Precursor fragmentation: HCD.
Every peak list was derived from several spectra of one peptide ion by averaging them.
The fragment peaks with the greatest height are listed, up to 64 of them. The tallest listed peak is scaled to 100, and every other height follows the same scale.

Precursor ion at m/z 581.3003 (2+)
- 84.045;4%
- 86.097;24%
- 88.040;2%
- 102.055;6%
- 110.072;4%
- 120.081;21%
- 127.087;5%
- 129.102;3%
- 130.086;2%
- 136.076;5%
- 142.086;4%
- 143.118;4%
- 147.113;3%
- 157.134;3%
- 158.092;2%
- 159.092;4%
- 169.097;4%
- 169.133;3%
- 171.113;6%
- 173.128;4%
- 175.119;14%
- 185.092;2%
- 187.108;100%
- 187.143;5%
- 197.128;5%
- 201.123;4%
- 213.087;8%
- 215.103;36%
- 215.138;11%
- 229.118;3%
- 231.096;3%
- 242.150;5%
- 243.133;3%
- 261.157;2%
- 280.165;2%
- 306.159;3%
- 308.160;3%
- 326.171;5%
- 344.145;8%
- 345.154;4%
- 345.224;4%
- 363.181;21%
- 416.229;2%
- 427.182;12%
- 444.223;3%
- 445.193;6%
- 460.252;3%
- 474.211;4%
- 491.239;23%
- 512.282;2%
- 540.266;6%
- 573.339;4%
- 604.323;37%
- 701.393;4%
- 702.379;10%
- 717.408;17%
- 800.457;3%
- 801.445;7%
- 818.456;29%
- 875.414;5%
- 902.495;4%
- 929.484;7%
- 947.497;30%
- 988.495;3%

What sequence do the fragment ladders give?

With a charge of 2+, the precursor at m/z 581.3003 amounts to 1160.586 Da as a neutral molecule.

Reading from the C-terminal end, the y series starts at water plus a proton (19.018):
y1 175.119: +156.101 = R
y2 306.159: +131.040 = M
y3 363.181: +57.022 = G
y4 491.239: +128.058 = Q
y5 604.323: +113.084 = L/I
y6 717.408: +113.085 = L/I
y7 818.456: +101.048 = T
y8 947.497: +129.041 = E
Delta mass, final y ion to intact peptide (MH+): 214.10 = a gap that fits D + V (order open)

With a proton (1.007) as the starting point, the b ladder from the N-terminus reads:
b2 215.103: +214.096 = a gap that fits D + V (order open)
b3 344.145: +129.042 = E
b4 445.193: +101.048 = T

So far the sequence reads <gap 214.096>ETLLQGMR, with masses in place of the unread parts. Each L may be isoleucine.

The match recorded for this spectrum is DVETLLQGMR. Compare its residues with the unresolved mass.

214.096: DV, 214.095 by calculation
Total: 1160.586 Da calculated, 1160.586 Da from the precursor.

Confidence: confident, 99%
Labelled peaks: 175.119 (y(1)) | 306.159 (y(2)) | 363.181 (y(3)) | 491.239 (y(4)) | 604.323 (y(5)) | 717.408 (y(6)) | 818.456 (y(7)) | 947.497 (y(8)) | 215.103 (b(2)) | 344.145 (b(3)) | 445.193 (b(4)) | 158.092 (y(1)-NH3) | 474.211 (y(4)-NH3) | 929.484 (y(8)-H2O) | 427.182 (b(4)-H2O) | 540.266 (b(5)-H2O) | 88.040 (a(1)) | 187.108 (a(2)) | 187.143 (int. TL-CO) | 197.128 (int. TL-H2O) | 201.123 (int. VE-CO) | 213.087 (int. ET-H2O) | 215.138 (int. TL) | 229.118 (int. VE) | 231.096 (int. ET) | 242.150 (int. LQ) | 84.045 (immonium E-H2O) | 86.097 (immonium L/I) | 102.055 (immonium E)